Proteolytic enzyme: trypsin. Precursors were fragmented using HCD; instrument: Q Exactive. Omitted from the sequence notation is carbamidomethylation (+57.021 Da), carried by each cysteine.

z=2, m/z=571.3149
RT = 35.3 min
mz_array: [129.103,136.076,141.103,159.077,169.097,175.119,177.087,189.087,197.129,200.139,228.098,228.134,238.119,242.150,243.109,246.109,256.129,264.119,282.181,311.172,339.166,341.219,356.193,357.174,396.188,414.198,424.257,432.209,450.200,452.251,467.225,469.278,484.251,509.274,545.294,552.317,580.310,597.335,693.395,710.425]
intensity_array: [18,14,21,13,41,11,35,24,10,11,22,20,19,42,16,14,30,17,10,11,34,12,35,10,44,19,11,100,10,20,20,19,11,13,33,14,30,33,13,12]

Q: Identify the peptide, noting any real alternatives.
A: GALQNIIPASTG
Confidence: 0.99

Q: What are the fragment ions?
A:
y5: 432.209
b3: 242.150
int(PA): 169.097
y2: 177.087
int(LQN): 356.193
b6: 597.335
y6: 545.294
int(PAS): 256.129
b6-NH3: 580.310
int(ST): 189.087
int(PA-CO): 141.103
int(NI): 228.134
b5-NH3: 467.225
int(LQNI): 469.278
int(PAS-H2O): 238.119
y5-H2O: 414.198
y3: 264.119
int(QN): 243.109
y3-H2O: 246.109
y2-H2O: 159.077
b7-NH3: 693.395
b7: 710.425
int(NII): 341.219
int(NI-CO): 200.139
b5: 484.251
int(IPA): 282.181

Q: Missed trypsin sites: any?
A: There are none.